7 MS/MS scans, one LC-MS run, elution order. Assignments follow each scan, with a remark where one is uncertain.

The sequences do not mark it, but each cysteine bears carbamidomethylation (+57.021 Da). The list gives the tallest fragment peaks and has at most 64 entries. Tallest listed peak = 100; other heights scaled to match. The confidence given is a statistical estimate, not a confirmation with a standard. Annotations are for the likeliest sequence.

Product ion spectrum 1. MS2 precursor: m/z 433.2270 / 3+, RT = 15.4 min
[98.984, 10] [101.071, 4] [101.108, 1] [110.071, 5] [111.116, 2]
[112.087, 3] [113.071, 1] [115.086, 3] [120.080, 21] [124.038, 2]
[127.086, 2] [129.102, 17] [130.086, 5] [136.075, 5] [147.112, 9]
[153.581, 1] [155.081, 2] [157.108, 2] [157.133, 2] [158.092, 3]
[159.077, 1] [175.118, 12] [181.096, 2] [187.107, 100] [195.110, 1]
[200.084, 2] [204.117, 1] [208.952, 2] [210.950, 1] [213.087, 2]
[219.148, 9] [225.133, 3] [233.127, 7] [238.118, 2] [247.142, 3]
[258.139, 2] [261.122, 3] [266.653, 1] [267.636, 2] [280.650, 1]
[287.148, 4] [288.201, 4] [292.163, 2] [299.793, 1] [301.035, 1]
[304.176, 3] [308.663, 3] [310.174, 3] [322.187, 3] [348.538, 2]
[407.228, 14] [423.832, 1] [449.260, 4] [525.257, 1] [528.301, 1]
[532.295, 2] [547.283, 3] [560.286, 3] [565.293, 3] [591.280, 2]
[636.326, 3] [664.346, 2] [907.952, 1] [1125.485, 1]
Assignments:
147.112  y1
310.174  y2
407.228  y3
204.117  y3^2+
565.293  y5
636.326  y6
304.176  b2
560.286  b4
280.650  b4^2+
129.102  y1-18
130.086  y1-17
292.163  y2-18
547.283  y5-18
287.148  b2-17
532.295  a4
101.071  imm. Q
101.108  imm. K
112.087  imm. R-17
120.080  imm. F
136.075  imm. Y
Suggested sequence: FRQQTAGTPYK isolated at M+1, very strong, 99%

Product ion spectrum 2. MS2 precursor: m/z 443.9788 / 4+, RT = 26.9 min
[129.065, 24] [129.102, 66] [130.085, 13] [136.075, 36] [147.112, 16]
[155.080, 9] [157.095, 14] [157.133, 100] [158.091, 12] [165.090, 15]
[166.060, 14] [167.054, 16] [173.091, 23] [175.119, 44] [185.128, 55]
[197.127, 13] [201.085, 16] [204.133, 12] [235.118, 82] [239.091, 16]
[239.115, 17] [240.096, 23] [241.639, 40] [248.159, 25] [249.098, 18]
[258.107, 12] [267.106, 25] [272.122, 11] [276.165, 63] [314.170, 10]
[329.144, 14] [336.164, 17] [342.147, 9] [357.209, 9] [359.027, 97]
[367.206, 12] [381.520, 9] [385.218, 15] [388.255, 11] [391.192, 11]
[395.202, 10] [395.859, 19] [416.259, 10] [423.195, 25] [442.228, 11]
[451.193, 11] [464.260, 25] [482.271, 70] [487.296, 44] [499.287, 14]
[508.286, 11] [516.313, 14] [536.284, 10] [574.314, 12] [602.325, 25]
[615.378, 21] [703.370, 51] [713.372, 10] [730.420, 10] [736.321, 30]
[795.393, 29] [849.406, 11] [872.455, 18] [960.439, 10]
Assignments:
147.112  y1
248.159  y2
385.218  y3
482.271  y4
241.639  y4^2+
795.393  y7
185.128  b2
314.170  b3
442.228  b4
129.102  y1-18
130.085  y1-17
367.206  y3-18
464.260  y4-18
157.133  a2
329.144  int(AEQ)
336.164  int(HPT)
423.195  int(GVEH)
451.193  int(HPTD)
Suggested sequence: IAEQLGVEHPTDPHTK isolated at M+1, very strong, 99%

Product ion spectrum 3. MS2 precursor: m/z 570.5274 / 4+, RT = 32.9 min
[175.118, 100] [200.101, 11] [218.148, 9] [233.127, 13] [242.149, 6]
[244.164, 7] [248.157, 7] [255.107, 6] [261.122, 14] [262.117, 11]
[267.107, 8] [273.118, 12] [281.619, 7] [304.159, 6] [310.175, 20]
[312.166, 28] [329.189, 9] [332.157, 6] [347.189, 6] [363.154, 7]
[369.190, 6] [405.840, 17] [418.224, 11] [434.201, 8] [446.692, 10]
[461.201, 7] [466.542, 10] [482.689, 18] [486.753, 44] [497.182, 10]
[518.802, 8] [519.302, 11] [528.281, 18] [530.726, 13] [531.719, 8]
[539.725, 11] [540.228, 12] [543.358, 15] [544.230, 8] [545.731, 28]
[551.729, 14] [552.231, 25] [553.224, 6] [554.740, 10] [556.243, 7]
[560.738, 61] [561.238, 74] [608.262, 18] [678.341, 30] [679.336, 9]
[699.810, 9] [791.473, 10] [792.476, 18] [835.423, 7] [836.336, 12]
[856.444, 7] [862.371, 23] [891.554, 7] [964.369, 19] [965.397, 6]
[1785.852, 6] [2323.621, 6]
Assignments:
218.148  y2
347.189  y3
418.224  y4
678.341  y6
267.107  b2
281.619  b5^2+
544.230  b10^2+
363.154  b10^3+
608.262  b12^2+
405.840  b12^3+
Suggested sequence: HEASHATESHAGLSALPYAEAK isolated at M+2, strong, 90%

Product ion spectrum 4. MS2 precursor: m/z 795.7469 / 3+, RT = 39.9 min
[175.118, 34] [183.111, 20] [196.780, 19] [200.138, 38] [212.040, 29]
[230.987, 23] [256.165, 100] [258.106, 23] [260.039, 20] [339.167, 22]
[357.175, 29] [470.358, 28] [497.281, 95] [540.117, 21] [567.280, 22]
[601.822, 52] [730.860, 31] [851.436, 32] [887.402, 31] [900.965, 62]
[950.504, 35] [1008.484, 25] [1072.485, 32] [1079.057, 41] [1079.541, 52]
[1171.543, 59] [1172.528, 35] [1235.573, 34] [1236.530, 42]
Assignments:
175.118  y1
601.822  y10^2+
730.860  y12^2+
851.436  y14^2+
900.965  y15^2+
950.504  y16^2+
1079.057  y18^2+
357.175  b3
339.167  b3-18
567.280  b5-17
200.138  a2
Suggested sequence: QVEQVVQIEEPSPRPHQVER isolated at M+1, strong, 90%

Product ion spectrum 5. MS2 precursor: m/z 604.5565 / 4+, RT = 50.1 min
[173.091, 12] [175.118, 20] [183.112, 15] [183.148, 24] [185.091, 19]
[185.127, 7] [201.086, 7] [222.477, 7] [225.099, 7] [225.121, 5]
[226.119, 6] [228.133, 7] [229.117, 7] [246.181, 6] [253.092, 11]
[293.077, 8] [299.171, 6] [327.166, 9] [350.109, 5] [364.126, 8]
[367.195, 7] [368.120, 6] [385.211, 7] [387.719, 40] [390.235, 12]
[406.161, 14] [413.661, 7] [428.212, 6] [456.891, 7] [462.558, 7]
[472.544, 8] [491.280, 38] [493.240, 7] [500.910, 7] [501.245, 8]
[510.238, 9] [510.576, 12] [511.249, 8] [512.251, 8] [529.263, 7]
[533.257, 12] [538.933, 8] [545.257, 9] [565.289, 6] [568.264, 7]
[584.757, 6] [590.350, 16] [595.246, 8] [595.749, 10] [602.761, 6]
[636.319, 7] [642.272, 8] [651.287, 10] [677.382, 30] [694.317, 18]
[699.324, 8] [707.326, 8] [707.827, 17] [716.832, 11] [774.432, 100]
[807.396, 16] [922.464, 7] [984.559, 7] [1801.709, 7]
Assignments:
246.181  y2
390.235  y4
491.280  y5
590.350  y6
677.382  y7
774.432  y8
387.719  y8^2+
984.559  y10
228.133  b2
595.246  b5
694.317  b6
807.396  b7
510.238  b13^3+
707.326  b12-18^2+
185.091  int(PS)
225.099  int(N[Deamidated]H-28)
253.092  int(N[Deamidated]H)
368.120  int(N[Deamidated]HD)
529.263  int(PSVTGS)
510.576  b13^3+ M+1
Suggested sequence: LNN[Deamidated]HDVLHDEKDPLPSVTGSVK, weak, 55%; or LN[Deamidated]NHDVLHDEKDPLPSVTGSVK, weak, 40%

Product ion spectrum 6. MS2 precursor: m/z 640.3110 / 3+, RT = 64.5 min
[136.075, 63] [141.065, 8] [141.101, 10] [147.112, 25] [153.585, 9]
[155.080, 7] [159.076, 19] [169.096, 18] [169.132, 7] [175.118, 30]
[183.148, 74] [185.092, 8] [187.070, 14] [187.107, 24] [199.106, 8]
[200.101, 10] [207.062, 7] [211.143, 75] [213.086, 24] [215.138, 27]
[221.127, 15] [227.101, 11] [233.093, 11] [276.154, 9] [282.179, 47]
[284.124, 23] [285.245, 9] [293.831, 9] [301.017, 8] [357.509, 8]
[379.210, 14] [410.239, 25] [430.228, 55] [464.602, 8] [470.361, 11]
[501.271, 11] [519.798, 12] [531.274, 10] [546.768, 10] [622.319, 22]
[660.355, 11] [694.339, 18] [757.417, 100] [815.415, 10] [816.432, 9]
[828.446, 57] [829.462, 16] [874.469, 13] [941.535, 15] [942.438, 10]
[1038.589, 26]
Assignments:
147.112  y1
276.154  y2
430.228  y4
531.274  y5
694.339  y6
187.070  b2
284.124  b3
546.768  y10-18^2+
159.076  a2
282.179  int(PLA)
410.239  int(PLAQ)
622.319  int(PLAQPD)
136.075  imm. Y
Suggested sequence: GEPLAQPDPATFYTPGEK isolated at M+1, strong, 90%

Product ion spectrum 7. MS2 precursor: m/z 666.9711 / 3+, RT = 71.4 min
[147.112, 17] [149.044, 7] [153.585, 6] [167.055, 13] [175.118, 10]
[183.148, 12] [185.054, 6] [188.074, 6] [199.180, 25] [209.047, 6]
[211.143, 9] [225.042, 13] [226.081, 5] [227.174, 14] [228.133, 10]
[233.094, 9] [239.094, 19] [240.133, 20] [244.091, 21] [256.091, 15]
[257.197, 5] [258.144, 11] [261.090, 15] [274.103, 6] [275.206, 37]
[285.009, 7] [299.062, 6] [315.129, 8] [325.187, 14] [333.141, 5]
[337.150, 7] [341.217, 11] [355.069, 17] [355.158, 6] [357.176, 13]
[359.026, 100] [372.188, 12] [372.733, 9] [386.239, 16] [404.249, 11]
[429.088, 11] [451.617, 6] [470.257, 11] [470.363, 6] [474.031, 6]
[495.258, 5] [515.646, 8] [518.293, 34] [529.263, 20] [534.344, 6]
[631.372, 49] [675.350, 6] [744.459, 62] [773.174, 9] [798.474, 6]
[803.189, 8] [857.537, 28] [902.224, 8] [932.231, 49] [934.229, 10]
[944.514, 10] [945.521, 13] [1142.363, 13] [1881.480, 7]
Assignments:
147.112  y1
275.206  y2
404.249  y3
518.293  y4
631.372  y5
744.459  y6
372.733  y6^2+
857.537  y7
534.344  y9^2+
261.090  b2
803.189  b6
932.231  b7
1142.363  b9
257.197  y2-18
386.239  y3-18
233.094  a2
341.217  int(LIN)
357.176  int(INE)
372.188  int(NEK)
470.257  int(LINE)
Suggested sequence: MECSLEEPLILINEKK, carrying an iron(III) ion in place of three protons (+52.911 Da) at an undetermined site, strong, 90%

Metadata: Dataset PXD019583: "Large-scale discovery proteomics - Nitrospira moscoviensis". Origin (species): Nitrospira moscoviensis. Experimental condition: run type: fraction series; strain: M-1; genome: NZ_CP011801.1; material: cells; medium: NOB mineral salts medium with nitrite; setting: membrane bioreactor, steady state; extract: soluble protein fraction, high pH reversed-phase fractionated; fraction: high pH fraction 3. The digestion used trypsin. Acquisition was done on Q Exactive.